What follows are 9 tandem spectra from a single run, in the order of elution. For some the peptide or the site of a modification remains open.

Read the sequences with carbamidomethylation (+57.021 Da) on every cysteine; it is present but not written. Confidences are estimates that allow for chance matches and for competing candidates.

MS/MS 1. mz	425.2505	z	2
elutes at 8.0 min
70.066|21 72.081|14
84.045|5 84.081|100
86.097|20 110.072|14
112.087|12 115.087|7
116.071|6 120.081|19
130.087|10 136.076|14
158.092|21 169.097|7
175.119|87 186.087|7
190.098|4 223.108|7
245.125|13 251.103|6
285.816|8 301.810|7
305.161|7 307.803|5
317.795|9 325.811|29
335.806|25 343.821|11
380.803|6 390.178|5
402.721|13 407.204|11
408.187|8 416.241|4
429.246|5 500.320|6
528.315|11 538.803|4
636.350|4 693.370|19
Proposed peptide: (+28.03)-KGAGSVFR (0.80); else K(+28.03)GAGSVFR (0.10)
The site of the modification is ambiguous.
Peak assignments for the leading candidate: 175.12 y1, 636.35 y6, 693.37 y7, 429.25 b5, 528.32 b6, 158.09 y1-NH3, 305.16 y2-NH3, 500.32 a6, 186.09 int(GAG), 72.08 immonium V, 84.08 immonium K-NH3, 112.09 immonium R-NH3, 120.08 immonium F

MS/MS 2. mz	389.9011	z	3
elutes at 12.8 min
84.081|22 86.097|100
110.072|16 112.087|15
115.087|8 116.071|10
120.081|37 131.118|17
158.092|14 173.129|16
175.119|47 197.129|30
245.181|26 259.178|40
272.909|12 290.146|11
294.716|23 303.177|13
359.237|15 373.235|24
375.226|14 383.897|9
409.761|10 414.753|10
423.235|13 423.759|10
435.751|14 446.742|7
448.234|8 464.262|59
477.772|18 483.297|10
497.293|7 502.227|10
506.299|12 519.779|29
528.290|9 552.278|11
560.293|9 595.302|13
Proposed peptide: GK(+28.03)FK(+28.03)VETFR (0.90)
Peak assignments: 175.12 y1, 423.24 y3, 552.28 y4, 477.77 y7^2+, 259.18 b4^2+, 373.24 b6^2+, 423.76 b7^2+, 497.29 b8^2+, 158.09 y1-NH3, 197.13 b2-NH3, 414.75 b7-H2O^2+, 383.90 precursor-H2O^3+, 112.09 immonium R-NH3, 120.08 immonium F

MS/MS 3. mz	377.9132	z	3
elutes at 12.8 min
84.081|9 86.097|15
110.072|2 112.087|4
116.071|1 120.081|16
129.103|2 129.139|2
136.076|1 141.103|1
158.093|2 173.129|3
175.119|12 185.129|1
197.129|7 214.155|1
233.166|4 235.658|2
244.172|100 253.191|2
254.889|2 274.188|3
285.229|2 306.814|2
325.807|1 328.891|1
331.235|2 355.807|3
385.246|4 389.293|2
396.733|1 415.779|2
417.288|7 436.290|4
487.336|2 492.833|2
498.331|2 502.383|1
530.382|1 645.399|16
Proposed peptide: FIK(+28.03)IDGK(+28.03)VR (0.90)
Peak assignments: 175.12 y1, 274.19 y2, 487.34 y4, 244.17 y4^2+, 436.29 y7^2+, 492.83 y8^2+, 328.89 y8^3+, 417.29 b3, 645.40 b5, 158.09 y1-NH3, 235.66 y4-NH3^2+, 233.17 a2, 389.29 a3, 214.16 int(GK(+28.03)), 385.25 int(K(+28.03)ID), 498.33 int(IK(+28.03)ID), 86.10 immonium L/I, 112.09 immonium R-NH3, 120.08 immonium F

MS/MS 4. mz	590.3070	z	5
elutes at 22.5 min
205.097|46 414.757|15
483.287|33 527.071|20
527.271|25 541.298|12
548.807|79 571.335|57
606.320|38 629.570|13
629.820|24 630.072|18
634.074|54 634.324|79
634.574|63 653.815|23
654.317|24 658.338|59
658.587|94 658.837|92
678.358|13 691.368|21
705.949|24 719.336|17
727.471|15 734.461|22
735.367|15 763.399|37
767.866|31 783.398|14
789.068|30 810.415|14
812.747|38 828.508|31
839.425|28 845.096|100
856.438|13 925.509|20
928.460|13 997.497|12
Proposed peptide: GFLPPASEK(+28.03)HGSWGSGLDMHTK(+28.03)PWIR (0.75)
Peak assignments: 571.34 y4, 828.51 y6, 414.76 y6^2+, 483.29 y7^2+, 548.81 y8^2+, 606.32 y9^2+, 691.37 y11^2+, 763.40 y13^2+, 856.44 y14^2+, 928.46 y16^2+, 789.07 y20^3+, 812.75 y21^3+, 845.10 y22^3+, 205.10 b2, 541.30 int(PASEK(+28.03)), 678.36 int(PASEK(+28.03)H)

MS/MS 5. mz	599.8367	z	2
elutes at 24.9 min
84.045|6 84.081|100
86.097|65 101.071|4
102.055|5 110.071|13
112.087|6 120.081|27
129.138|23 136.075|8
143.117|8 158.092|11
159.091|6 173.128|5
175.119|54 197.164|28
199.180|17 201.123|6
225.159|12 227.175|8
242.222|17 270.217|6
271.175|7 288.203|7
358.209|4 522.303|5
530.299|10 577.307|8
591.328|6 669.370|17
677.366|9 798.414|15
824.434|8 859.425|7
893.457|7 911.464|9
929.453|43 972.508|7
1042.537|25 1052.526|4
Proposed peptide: (+28.03)-KIMEFFSLR (0.85); else K(+28.03)IMEFFSLR (0.05)
The site of the modification is ambiguous.
Peak assignments for the leading candidate: 175.12 y1, 288.20 y2, 522.30 y4, 669.37 y5, 798.41 y6, 929.45 y7, 1042.54 y8, 270.22 b2, 530.30 b4, 677.37 b5, 824.43 b6, 911.46 b7, 158.09 y1-NH3, 271.18 y2-NH3, 358.21 y3-NH3, 893.46 b7-H2O, 129.14 a1, 242.22 a2, 173.13 int(SL-CO), 201.12 int(SL), 84.05 immonium E-H2O, 84.08 immonium K-NH3, 86.10 immonium L/I, 102.06 immonium E, 112.09 immonium R-NH3, 120.08 immonium F

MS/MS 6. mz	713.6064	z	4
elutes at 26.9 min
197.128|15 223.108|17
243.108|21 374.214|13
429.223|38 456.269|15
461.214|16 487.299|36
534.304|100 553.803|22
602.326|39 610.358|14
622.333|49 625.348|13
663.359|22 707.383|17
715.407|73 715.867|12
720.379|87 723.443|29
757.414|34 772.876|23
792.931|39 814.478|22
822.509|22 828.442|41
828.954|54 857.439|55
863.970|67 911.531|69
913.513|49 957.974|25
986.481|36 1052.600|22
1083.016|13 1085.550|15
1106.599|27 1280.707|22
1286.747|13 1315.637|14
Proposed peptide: FANQILSYGAELDADHPGFK(+28.03)DPVYR (0.35)
Peak assignments: 534.30 y4, 1106.60 y9, 553.80 y9^2+, 622.33 y10^2+, 772.88 y13^2+, 957.97 y17^2+, 1083.02 y19^2+, 461.21 b4

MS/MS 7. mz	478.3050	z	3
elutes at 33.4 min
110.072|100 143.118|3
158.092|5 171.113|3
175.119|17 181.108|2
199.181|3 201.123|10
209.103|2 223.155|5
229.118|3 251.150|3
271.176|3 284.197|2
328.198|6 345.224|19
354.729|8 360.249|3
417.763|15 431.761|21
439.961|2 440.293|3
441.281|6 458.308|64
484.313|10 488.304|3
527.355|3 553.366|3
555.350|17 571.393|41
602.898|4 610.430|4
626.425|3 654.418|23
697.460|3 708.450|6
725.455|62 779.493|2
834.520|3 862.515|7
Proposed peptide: DLVK(+28.03)AVAHILGIR (0.90)
Peak assignments: 175.12 y1, 345.22 y3, 458.31 y4, 571.39 y5, 708.45 y6, 354.73 y6^2+, 779.49 y7, 553.37 y10^2+, 602.90 y11^2+, 439.96 y12^3+, 229.12 b2, 484.31 b4, 555.35 b5, 654.42 b6, 725.46 b7, 862.52 b8, 431.76 b8^2+, 488.30 b9^2+, 158.09 y1-NH3, 271.18 y2-NH3, 328.20 y3-NH3, 441.28 y4-NH3, 201.12 a2, 527.36 a5, 626.43 a6, 697.46 a7, 834.52 a8, 143.12 int(AV-CO), 171.11 int(AV), 181.11 int(AH-CO), 209.10 int(AH), 223.16 int(HI-CO), 251.15 int(HI), 284.20 int(ILG), 110.07 immonium H, 440.29 y12^3+ 13C

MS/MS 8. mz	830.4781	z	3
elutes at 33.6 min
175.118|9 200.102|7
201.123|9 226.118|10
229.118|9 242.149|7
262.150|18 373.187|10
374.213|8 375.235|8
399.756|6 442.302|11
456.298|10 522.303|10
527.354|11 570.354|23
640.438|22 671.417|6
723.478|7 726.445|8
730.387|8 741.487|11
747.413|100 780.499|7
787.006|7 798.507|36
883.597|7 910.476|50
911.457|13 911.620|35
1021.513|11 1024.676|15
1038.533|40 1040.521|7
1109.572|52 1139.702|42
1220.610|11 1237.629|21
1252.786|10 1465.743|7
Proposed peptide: VGK(+28.03)TLLTGLLDLQAQYPQFISR (0.85)
Peak assignments: 175.12 y1, 262.15 y2, 375.24 y3, 522.30 y4, 747.41 y6, 374.21 y6^2+, 910.48 y7, 1038.53 y8, 1109.57 y9, 1237.63 y10, 1465.74 y12, 527.35 b5, 640.44 b6, 741.49 b7, 798.51 b8, 399.76 b8^2+, 456.30 b9^2+, 1024.68 b10, 1139.70 b11, 570.35 b11^2+, 1252.79 b12, 726.45 b14^2+, 730.39 y6-NH3, 1021.51 y8-NH3, 1220.61 y10-NH3, 723.48 b7-H2O, 780.50 b8-H2O, 200.10 int(QA), 201.12 int(IS), 226.12 int(PQ), 229.12 int(LD), 242.15 int(LQ), 373.19 int(PQF)

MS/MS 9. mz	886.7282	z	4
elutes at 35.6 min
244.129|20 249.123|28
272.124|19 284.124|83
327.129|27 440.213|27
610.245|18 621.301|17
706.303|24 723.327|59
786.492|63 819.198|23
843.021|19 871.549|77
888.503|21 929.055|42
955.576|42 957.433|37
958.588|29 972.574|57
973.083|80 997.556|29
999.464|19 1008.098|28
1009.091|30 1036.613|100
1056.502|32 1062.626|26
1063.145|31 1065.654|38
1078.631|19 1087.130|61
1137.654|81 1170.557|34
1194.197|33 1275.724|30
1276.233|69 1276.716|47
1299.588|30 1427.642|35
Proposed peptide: DGVPADPDNIYLTTGASDGISTILK(+28.03)LLVSGGGK(+28.03)SR (0.30)
Peak assignments: 786.49 y15^2+, 871.55 y17^2+, 929.06 y18^2+, 972.57 y19^2+, 1008.10 y20^2+, 1036.61 y21^2+, 1087.13 y22^2+, 1137.65 y23^2+, 1194.20 y24^2+, 1275.72 y25^2+, 888.50 y26^3+, 272.12 b3, 440.21 b5, 1078.63 y22-NH3^2+, 244.13 a3, 284.12 int(PAD), 327.13 int(PDN), 610.25 int(PADPDN), 973.08 y19^2+ 13C, 1276.23 y25^2+ 13C

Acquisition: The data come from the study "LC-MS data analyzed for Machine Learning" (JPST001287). Organism: Mus musculus. Method study using machine learning to classify true peptide chromatographic peaks versus noise in LC-MS/MS data. Tryptic digests of a single mouse liver were analysed unlabelled for algorithm training and evaluation, and as a 1:1 mixture of light and heavy dimethyl-labelled peptides for a quantitative test. Liver homogenized in phase-transfer surfactant, reduced (TCEP), alkylated (iodoacetamide), digested with trypsin and Lys-C, StageTip C18 desalted; optional light/heavy dimethyl labelling; nanoLC (EASY-nLC 1000, C18) with Q Exactive MS/MS. Experimental condition: strain: C57BL/6; material: liver; health: healthy adult male; extract: tryptic and Lys-C peptides; mix: light and heavy dimethyl-labelled liver digest 1:1. Proteolysis was carried out with trypsin. Analysis was carried out on Q Exactive.